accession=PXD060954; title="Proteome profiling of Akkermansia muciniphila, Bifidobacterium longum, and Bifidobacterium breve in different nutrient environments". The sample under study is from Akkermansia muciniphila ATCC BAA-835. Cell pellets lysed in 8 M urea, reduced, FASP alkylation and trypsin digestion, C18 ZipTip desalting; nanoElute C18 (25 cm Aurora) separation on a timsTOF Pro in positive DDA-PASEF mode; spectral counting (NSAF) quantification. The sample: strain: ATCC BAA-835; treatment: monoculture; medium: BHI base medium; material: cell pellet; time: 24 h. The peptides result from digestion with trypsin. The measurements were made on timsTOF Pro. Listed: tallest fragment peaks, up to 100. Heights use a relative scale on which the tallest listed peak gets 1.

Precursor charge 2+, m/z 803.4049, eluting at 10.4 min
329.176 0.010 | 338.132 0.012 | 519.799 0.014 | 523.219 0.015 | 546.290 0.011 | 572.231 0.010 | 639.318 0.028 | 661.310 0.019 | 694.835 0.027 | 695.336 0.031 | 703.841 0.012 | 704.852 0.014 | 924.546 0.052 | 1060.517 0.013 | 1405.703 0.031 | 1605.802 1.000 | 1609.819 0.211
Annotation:
- 1605.80: parent
- 1405.70: y13
- 695.34: y13-NH3++ isotope
- 639.32: y12++
- 694.84: y13-NH3++
- 661.31: y5
- 1060.52: b11
- 546.29: y4
- 329.18: b3
Interpretation: SIQGSSGLSKDEIER
ID confidence: good
Modified residues: none
Monoisotopic mass: 1604.8006 Da
Error: -3.3 ppm
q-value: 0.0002
Neutral mass: 1604.795 Da
Residues the ladder does not order: S1-I2, G4-K10, E12-R15